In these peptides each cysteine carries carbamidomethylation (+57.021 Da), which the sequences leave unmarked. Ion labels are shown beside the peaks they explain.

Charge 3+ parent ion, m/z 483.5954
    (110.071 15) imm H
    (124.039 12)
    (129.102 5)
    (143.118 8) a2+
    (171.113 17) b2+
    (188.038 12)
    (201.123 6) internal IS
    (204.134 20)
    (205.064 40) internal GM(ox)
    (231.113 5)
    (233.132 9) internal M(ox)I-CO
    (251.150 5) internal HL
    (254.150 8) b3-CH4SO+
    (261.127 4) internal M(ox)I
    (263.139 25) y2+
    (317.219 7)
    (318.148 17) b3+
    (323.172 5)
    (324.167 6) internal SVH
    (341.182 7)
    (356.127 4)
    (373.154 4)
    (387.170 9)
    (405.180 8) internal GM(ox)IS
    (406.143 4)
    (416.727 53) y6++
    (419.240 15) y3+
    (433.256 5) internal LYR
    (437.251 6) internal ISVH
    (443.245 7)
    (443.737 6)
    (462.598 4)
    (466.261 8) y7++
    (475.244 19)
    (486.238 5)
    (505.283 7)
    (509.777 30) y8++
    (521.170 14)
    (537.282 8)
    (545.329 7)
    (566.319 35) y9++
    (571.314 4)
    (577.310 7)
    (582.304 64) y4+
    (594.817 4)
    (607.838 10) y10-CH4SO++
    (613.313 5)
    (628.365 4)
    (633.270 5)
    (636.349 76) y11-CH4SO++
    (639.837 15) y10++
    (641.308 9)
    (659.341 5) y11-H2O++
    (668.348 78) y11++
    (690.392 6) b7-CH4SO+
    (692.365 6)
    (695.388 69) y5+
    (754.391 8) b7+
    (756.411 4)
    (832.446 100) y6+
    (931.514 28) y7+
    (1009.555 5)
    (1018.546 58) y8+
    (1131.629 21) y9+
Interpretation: IGM(ox)ISVHLYRPF - very high, 99%
Mods: oxidation on M3; Formula: C68H105N17O16S; Bonds covered: 10 of 11; Peptide ends: one end was not made by the enzyme; Order not shown by the fragments: P11-F12

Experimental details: Source organism: Prevotella intermedia ATCC 25611 = DSM 20706. Recorded for this sample: strain: ATCC 25611. The protease used was trypsin. The peptide ions were fragmented by HCD; the mass spectrometer was Orbitrap Fusion Lumos.